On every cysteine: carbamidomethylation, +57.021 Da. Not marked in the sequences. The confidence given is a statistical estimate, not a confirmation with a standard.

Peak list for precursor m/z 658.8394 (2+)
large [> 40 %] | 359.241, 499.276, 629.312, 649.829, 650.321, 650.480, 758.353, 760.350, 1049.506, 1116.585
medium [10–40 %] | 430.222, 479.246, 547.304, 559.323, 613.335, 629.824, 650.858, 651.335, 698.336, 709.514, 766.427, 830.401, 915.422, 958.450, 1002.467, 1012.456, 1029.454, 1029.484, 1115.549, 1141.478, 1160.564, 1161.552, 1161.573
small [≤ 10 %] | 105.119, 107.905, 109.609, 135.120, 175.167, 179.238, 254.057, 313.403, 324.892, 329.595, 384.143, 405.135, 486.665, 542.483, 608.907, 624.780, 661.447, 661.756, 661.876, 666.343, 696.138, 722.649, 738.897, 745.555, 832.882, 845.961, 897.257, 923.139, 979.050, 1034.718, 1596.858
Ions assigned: y3 at 359.241, y5 at 559.323, y10 at 1160.564, b3 at 430.222, b5 at 629.312, b6 at 758.353, b8 at 958.450, b9 at 1029.484, b9-NH3 at 1012.456, precursor-H2O++ at 649.829, precursor-NH3++ at 650.321, y10 13C at 1161.573
Candidate: RLCAQEAEALR
Reliability: 0.98
Alternative assignments: none
PTMs: only the fixed ones | Molecular formula: C53H93N19O18S | Monoisotopic mass: 1315.6667 Da | Intensity explained: 39% | Species: Homo sapiens | Measured neutral mass: 1315.664 Da | Specificity: one end was not made by the enzyme | Order not fixed by the main ion series: L2-C3, A4-Q5, A7-E8, L10-R11

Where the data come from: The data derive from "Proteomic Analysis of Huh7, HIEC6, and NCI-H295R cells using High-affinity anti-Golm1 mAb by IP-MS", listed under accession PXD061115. Organism of origin: Homo sapiens. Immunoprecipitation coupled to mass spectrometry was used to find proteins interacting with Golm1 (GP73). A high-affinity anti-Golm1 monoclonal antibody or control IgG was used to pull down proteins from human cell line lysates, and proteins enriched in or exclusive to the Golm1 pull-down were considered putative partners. Conditions of this sample: strain: NCI-H295R; treatment: control IgG pull-down; extract: immunoprecipitation. enzyme=trypsin. Instrument = Bruker Daltonics timsTOF series.